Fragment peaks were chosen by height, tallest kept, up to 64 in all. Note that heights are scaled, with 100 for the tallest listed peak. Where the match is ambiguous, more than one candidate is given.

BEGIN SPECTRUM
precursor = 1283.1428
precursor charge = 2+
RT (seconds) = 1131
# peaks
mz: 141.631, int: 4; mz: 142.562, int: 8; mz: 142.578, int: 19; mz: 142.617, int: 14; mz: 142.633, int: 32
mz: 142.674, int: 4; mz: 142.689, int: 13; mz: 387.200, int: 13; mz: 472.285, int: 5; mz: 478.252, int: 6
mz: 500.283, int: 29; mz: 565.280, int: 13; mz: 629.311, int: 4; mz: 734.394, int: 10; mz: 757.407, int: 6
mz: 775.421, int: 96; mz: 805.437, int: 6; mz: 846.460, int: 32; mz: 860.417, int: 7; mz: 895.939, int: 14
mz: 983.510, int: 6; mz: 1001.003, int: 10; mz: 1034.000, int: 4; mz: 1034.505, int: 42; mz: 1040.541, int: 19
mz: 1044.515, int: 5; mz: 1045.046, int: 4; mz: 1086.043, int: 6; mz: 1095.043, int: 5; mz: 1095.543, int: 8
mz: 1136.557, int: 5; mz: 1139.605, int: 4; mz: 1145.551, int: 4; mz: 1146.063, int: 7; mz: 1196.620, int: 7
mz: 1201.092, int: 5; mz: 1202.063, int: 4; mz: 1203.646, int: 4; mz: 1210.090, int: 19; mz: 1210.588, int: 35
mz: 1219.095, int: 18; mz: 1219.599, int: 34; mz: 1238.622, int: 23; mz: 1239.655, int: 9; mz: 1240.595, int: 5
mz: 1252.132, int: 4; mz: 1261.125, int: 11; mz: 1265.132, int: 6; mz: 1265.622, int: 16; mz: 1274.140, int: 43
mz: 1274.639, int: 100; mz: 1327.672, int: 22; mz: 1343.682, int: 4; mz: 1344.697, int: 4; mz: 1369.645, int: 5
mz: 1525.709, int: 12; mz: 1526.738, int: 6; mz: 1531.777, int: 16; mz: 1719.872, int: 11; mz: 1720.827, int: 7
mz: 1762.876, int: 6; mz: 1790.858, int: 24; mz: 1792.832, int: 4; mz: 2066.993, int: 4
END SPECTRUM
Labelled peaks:
478.252  y4
565.280  y5 +S
775.421  y7 +PL
846.460  y8 +A
983.510  y9 +H
1040.541  y10 +G
1139.605  y11 +V
1196.620  y12 +G
1343.682  y13 +F
1531.777  y15 +TS
387.200  b3 +RTE
500.283  b4 +I
734.394  b6 +PH
805.437  b7 +A
1034.505  b9 +ND
1369.645  b12 +TSF
860.417  b16 2+
1790.858  b17 +A
895.939  b17 2+
1001.003  b19 2+ +PL
1044.515  b20 2+ +S
1095.043  b21 2+ +T
1145.551  b22 2+ +T
1210.090  b23 2+ +E
757.407  y7-H2O
1146.063  y22-NH3 2+
1086.043  b21-H2O 2+
1136.557  b22-H2O 2+
1201.092  b23-H2O 2+
1274.140  precursor-H2O 2+
1274.639  precursor-NH3 2+
629.311  PLSTTE internal
1095.543  b21 2+ isotope
1210.588  b23 2+ isotope
Putative peptide: RTEIPHANDTSFGVGHAPLSTTEK (confident)
Mods: none
Calculated mass: 2564.2619 Da
Precursor mass error: +3.6 ppm
Bond coverage: 17 of 23
Measured neutral mass: 2564.271 Da
Residues the ladder does not order: R1-E3, P5-H6, N8-D9, T10-S11, P18-L19

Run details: Organisms in this study: Nitratidesulfovibrio vulgaris str. Hildenborough and Methanococcus maripaludis S2. Recorded for this sample: treatment: monoculture; material: whole cells; medium: CCMA medium, anaerobic, 37 °C; time: stationary phase. Proteolysis: trypsin. Data were collected with HCD fragmentation on Orbitrap Exploris 480.